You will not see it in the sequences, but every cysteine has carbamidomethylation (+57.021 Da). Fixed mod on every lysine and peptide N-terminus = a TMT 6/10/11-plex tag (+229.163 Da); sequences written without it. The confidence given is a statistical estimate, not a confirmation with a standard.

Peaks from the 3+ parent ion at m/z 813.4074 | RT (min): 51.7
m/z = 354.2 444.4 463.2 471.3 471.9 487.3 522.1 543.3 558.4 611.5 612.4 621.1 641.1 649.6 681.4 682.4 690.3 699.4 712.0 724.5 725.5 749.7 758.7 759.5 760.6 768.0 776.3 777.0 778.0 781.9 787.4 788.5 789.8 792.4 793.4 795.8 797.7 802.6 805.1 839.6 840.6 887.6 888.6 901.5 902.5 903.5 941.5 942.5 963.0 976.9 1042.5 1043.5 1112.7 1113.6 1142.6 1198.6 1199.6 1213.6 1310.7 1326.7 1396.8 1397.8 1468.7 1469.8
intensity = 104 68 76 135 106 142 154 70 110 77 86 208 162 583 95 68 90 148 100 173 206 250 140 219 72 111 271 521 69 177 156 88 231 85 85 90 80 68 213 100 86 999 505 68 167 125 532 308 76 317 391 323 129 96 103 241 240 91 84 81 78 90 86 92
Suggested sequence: QLSSNQPQQGVTPYGHPSHF
How sure: confident
Mods: only the fixed ones
Theoretical neutral mass: 2437.1978 Da
Matched intensity: 54%
Bonds covered: 11 of 19
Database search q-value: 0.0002
Precursor neutral mass: 2437.200 Da
Order not shown by the fragments: Q1-S3, S4-N5, P7-Q8, P13-Y14, G15-H16, P17-H19
Labelled peaks: 444.4: b6++; 471.3: b2+ or y8++; 487.3: y4+; 558.4: b3+; 649.6: b10++; 681.4: y6+; 749.7: b12++; 758.7: b19+++; 759.5: b5+; 760.6: b5+ isotope; 776.3: y14++; 887.6: b6+; 888.6: b6+ isotope; 941.5: y8+; 942.5: y8+ isotope; 976.9: b16++; 1042.5: y9+; 1043.5: y9+ isotope; 1112.7: b8+; 1113.6: b8+ isotope; 1198.6: y11+; 1326.7: y12+; 1396.8: b11+

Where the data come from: Species: Homo sapiens. Conditions of this sample: run type: fraction series; strain: Jurkat; material: cells; health: T-cell acute lymphoblastic leukemia cell line; time: 4 hours; tmt channels: vehicle (DMSO) x3, ALV1 1 µM, ALV2 1 µM; fraction: 22. Digestion was done with trypsin. Run on Orbitrap Fusion Lumos, fragmented with CID. The fragment scans are low resolution (about ±0.5 m/z).